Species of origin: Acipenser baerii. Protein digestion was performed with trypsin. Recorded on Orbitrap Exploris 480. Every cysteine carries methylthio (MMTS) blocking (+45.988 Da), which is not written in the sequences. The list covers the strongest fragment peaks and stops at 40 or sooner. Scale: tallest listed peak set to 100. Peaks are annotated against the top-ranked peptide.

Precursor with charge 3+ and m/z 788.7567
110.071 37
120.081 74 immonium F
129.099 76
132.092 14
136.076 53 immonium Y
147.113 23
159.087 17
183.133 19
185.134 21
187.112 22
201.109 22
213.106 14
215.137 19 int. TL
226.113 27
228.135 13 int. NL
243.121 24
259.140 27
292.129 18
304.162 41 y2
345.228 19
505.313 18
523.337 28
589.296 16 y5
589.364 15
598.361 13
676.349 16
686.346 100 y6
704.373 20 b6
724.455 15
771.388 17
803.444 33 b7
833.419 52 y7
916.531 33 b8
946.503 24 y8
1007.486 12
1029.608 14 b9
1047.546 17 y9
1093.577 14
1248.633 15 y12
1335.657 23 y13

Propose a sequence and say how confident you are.
1) KNLYANVLISGGSTLFPGLDER (0.99)

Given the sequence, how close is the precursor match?
The calculated value is m/z 788.7568, and the resulting error is -0.1 ppm.